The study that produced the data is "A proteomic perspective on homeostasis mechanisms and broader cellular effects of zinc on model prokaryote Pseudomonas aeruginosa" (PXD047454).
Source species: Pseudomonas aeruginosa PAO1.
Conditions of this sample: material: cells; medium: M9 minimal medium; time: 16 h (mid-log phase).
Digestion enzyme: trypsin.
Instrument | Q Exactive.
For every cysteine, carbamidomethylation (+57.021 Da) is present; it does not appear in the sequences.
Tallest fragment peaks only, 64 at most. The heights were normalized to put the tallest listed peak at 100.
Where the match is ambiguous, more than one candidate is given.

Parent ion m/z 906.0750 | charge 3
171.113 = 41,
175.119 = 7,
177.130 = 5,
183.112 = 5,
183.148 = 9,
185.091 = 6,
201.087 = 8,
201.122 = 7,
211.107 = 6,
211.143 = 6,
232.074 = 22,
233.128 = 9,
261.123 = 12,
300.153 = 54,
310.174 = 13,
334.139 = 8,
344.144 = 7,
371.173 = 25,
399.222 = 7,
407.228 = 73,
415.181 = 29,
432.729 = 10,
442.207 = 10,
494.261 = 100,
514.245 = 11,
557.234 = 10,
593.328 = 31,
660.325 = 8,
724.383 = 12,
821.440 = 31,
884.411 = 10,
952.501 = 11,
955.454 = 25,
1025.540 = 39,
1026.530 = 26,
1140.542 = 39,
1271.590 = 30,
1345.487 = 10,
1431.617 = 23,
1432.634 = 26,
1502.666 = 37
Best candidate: VAEVDPICAMQACMDGFEVVSPYK, confident, 99%
Modified residues: only the fixed ones
Formula: C117H182N28O38S4
Calculated monoisotopic mass: 2715.2053 Da
Precursor mass error: -0.8 ppm
Bonds covered: 17 of 23
From protein: Adenosylhomocysteinase (ahcY, Q9I685)
Protein positions: 249-272
Taxon: Pseudomonas aeruginosa
Measured neutral mass: 2715.203 Da
Residues whose order the peaks leave open: V1-A2, P6-I7, M10-Q11, G16-F17, E18-V19, Y23-K24
Identified fragments:
171.113 = 41 [b2],
175.119 = 7 [unassigned],
177.130 = 5 [unassigned],
183.112 = 5 [unassigned],
183.148 = 9 [internal PI-CO],
185.091 = 6 [internal SP],
201.087 = 8 [internal AE],
201.122 = 7 [unassigned],
211.107 = 6 [unassigned],
211.143 = 6 [internal PI],
232.074 = 22 [internal CA],
233.128 = 9 [internal PY-CO],
261.123 = 12 [internal PY],
300.153 = 54 [b3],
310.174 = 13 [y2],
334.139 = 8 [internal GFE],
344.144 = 7 [internal EVD],
371.173 = 25 [internal PIC],
399.222 = 7 [b4],
407.228 = 73 [y3],
415.181 = 29 [internal AEVD],
432.729 = 10 [unassigned],
442.207 = 10 [internal PICA],
494.261 = 100 [y4],
514.245 = 11 [b5],
557.234 = 10 [unassigned],
593.328 = 31 [y5],
660.325 = 8 [unassigned],
724.383 = 12 [b7],
821.440 = 31 [y7],
884.411 = 10 [b8],
952.501 = 11 [unassigned],
955.454 = 25 [b9],
1025.540 = 39 [y9],
1026.530 = 26 [unassigned],
1140.542 = 39 [y10],
1271.590 = 30 [y11],
1345.487 = 10 [unassigned],
1431.617 = 23 [y12],
1432.634 = 26 [unassigned],
1502.666 = 37 [y13]